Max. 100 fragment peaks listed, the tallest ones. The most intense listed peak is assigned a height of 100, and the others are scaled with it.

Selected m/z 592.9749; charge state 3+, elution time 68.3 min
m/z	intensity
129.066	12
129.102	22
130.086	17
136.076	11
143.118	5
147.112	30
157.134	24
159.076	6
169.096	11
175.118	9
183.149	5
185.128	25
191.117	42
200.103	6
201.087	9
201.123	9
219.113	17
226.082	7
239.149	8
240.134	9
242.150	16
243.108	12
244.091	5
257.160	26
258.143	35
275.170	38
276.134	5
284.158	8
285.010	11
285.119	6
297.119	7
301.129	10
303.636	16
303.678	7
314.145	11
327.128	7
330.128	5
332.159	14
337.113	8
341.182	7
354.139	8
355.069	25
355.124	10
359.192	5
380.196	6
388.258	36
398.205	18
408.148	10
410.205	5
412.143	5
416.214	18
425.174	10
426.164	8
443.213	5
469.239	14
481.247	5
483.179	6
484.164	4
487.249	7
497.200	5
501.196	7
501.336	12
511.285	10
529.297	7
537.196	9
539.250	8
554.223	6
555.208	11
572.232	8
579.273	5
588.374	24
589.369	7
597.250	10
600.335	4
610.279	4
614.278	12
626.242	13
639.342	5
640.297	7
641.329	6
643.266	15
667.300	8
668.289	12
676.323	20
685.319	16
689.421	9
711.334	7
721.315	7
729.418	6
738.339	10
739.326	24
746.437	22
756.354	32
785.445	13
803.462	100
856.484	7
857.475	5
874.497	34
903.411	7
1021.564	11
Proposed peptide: IAEENGAAFAGGTSLIQK
Match confidence: 99%
Modified residues: none
Calculated monoisotopic mass: 1775.9054 Da
Precursor mass error: -1.4 ppm
Bond coverage: 14 of 17
Species: Homo sapiens
Measured neutral mass: 1775.903 Da
Order not shown by the fragments: I1-A2, N5-G6
Marked peaks:
mz,ion
147.112,y1
275.170,y2
388.258,y3
501.336,y4
588.374,y5
689.421,y6
746.437,y7
803.462,y8
874.497,y9
1021.564,y10
511.285,y10^2
185.128,b2
443.213,b4
614.278,b6
685.319,b7
756.354,b8
903.411,b9
129.102,y1-18
130.086,y1-17
257.160,y2-18
258.143,y2-17
729.418,y7-17
785.445,y8-18
856.484,y9-18
857.475,y9-17
539.250,b5-18
597.250,b6-17
667.300,b7-18
668.289,b7-17
738.339,b8-18
739.326,b8-17
157.134,a2
129.066,GA internal
159.076,GT internal
191.117,AF-28 internal
200.103,GAA internal
201.087,AE internal
201.123,SL internal
219.113,AF internal
226.082,EN-18 internal
242.150,IQ internal
243.108,NGA internal
244.091,EN internal
276.134,FAG internal
314.145,NGAA internal
330.128,AEE internal
359.192,GTSL internal

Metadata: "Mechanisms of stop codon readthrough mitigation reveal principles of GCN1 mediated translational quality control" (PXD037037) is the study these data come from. Organisms in this study: Caenorhabditis elegans and Homo sapiens. Cleavage enzyme: trypsin. Spectra from Q Exactive HF, fragmentation method HCD.